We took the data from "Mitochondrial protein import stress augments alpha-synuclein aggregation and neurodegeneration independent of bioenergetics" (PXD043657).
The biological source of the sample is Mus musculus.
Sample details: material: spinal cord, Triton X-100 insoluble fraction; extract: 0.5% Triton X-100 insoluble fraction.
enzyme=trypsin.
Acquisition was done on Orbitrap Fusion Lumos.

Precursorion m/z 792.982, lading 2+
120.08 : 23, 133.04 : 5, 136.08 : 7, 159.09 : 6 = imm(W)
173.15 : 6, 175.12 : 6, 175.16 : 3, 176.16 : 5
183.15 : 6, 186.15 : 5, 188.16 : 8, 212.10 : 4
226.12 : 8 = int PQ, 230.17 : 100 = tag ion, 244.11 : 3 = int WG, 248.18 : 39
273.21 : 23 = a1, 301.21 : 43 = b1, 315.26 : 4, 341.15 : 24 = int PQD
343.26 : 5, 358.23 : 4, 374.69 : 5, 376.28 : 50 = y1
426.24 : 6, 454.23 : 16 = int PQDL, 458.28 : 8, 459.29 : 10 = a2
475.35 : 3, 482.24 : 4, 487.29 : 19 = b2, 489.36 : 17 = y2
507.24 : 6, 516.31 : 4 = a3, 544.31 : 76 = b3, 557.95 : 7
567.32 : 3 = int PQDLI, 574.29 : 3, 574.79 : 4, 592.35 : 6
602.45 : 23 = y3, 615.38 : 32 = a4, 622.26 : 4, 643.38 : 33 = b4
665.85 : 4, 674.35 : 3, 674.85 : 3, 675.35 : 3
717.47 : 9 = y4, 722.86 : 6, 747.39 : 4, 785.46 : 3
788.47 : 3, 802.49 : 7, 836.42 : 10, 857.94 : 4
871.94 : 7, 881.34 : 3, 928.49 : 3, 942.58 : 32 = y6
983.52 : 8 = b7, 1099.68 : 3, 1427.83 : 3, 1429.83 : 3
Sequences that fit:
  (tmt)-AWGVPQDLIK(tmt) - very strong, 99%
PTMs: a TMT 6/10/11-plex tag on the N-terminus and a TMT 6/10/11-plex tag on K10
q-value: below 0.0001
From protein: Deubiquitinating protein VCPIP1 (Vcpip1, Q8CDG3)
Position in protein: 376-385
Residues whose order the peaks leave open: P5-Q6